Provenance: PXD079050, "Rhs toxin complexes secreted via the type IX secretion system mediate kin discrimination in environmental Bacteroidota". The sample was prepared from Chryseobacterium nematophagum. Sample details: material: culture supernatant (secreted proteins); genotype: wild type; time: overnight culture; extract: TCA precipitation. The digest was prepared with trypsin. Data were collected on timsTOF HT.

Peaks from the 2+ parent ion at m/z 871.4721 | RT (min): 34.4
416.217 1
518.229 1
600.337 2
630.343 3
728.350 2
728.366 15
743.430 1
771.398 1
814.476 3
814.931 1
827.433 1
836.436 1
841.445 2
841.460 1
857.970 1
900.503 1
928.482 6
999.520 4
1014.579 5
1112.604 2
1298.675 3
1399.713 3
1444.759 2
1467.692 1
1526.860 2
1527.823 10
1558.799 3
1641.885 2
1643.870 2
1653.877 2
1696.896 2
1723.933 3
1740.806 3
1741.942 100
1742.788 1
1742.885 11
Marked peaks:
internal-KTGQ[+0.9840]: 416.217
y5: 518.229
b6: 630.343
y7: 728.366
b7: 743.430
b8: 814.476
y8: 841.460
y9: 928.482
y10: 999.520
b10: 1014.579
y11: 1112.604
y13: 1298.675
y14: 1399.713
y15: 1527.823
precursor: 1741.942
ID: TIKTGQ[+0.9840]LASIPIGDNGR, 95%
PTMs: deamidation on Q6; Formula: C74H128N22O26; Calculated mass: 1740.9370 Da; Intensity explained: 77%; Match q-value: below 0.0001